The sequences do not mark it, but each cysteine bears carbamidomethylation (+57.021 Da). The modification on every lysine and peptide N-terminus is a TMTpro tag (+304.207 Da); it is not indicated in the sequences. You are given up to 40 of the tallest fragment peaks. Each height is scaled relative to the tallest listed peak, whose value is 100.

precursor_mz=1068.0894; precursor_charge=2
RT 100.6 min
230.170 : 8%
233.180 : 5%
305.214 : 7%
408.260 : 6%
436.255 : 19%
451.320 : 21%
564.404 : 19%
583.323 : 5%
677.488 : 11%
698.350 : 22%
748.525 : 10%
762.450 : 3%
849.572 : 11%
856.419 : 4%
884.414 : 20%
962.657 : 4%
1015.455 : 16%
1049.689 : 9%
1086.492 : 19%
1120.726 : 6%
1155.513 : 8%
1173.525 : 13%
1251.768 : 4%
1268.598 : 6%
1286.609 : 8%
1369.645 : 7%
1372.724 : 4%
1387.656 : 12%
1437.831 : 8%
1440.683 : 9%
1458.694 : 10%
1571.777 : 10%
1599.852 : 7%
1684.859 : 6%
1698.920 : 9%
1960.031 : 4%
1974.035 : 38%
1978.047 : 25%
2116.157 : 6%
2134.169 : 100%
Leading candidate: MFDGEMASLTAILK - 99%
Chemical formula: C83[13C]14H161N17[15N]4O27S2
Error: -1.0 ppm
Intensity explained: 59%
Backbone bonds with an ion: 12 of 13
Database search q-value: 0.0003
Organism: Rattus norvegicus
Stretches of unproven order: G4-E5
Peak identities:
intact tag 305.21
a1 408.26
b1 436.26
y1 451.32
y2 564.40
b2 583.32
y3 677.49
b3 698.35
y4 748.53
y5 849.57
a5 856.42
b5 884.41
y6 962.66
b6 1015.46
y7 1049.69
b7 1086.49
y8 1120.73
b8-H2O 1155.51
b8 1173.53
y9 1251.77
b9-H2O 1268.60
b9 1286.61
b10-H2O 1369.65
b10 1387.66
y11 1437.83
b11-H2O 1440.68
b11 1458.69
b12 1571.78
b13 1684.86

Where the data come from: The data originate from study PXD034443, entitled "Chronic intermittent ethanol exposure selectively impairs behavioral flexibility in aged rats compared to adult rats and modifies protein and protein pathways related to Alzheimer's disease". Organism: Rattus norvegicus. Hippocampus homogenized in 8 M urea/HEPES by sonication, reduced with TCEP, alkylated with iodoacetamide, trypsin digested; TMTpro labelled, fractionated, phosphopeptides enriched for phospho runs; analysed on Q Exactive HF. Conditions of this sample: material: hippocampus; time: aged (70 weeks old at start); tmt mix: ethanol gavage and water gavage rats; fraction: 13. enzyme=trypsin. MS/MS acquired on Q Exactive HF.